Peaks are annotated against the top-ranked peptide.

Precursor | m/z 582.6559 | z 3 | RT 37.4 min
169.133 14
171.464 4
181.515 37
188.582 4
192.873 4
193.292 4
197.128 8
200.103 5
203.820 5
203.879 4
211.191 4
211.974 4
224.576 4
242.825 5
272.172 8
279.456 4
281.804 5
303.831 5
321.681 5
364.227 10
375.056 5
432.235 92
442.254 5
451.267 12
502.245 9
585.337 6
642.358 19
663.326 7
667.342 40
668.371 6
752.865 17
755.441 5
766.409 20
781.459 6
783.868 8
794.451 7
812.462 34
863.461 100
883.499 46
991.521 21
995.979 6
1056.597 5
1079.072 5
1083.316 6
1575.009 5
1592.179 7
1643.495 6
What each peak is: 451.267 is y3 | 667.342 is y5 | 766.409 is y6 | 863.461 is y7 | 432.235 is y7^2 | 991.521 is y9 | 585.337 is b6 | 642.358 is b7 | 321.681 is b7^2 | 755.441 is b8 | 812.462 is b9 | 883.499 is b10 | 442.254 is b10^2 | 794.451 is b9-H2O | 169.133 is internal PV-CO | 197.128 is internal PV | 200.103 is internal AQ
Peptide: KSAVAQGLGAPVTDIYR
Match probability: 99%
Modifications: none
Formula: C77H128N22O24
Error: -0.8 ppm
Intensity explained: 68%
Bond coverage: 8 of 16
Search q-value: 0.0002
Protein match: Alpha-tubulin N-acetyltransferase (CHLRE_07g345150v5, A0A2K3DKX5)
Species: Chlamydomonas reinhardtii

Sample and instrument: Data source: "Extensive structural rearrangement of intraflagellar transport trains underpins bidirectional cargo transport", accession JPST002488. In terms of species, the sample is from Chlamydomonas reinhardtii. Recorded for this sample: strain: CC-4422 (dhc1b-3, mt+); genotype: dhc1b-3 temperature-sensitive dynein-2 heavy chain mutant; material: cilia; treatment: 34 °C for 10 hours, in situ DSSO cross-linking; medium: Tris-acetate-phosphate (TAP); extract: DSSO cross-linked peptides, size exclusion chromatography fraction; fraction: SEC C4. Enzymatic digestion was performed using trypsin. MS/MS acquired on Orbitrap Eclipse.